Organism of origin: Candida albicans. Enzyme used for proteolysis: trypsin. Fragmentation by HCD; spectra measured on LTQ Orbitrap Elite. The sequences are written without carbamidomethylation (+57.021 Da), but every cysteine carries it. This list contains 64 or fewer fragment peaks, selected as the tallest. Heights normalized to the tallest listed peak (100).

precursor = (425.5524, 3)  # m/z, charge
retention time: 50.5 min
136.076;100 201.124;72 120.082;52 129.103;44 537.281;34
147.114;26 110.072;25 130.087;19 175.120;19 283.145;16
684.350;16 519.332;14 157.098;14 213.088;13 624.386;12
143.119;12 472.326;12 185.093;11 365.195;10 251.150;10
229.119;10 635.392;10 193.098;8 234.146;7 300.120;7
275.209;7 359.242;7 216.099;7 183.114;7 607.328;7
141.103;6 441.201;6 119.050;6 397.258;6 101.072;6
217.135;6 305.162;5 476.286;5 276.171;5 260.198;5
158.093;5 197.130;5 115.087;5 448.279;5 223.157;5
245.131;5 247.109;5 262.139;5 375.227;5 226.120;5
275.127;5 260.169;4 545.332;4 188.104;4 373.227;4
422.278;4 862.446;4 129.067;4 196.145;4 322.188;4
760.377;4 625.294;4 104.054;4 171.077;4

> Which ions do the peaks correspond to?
{"147.114": "y1 +K", "275.209": "y2 +K", "422.278": "y3 +F", "519.332": "y4 +P", "260.169": "y4 2+", "862.446": "y7 +DNN", "185.093": "b2 +SP", "300.120": "b3 +D", "129.103": "y1-H2O", "130.087": "y1-NH3", "157.098": "a2", "373.227": "internal PFK", "441.201": "internal PDLD", "120.082": "imm. F"}

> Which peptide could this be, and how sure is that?
SPDLDNNPFKK
Confidence: near certain, 99%

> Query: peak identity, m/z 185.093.
Peak m/z 185.093 -> b2: the first 2 residues (SP), charge 1+.

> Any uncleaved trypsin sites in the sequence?
Missed after K10; count 1.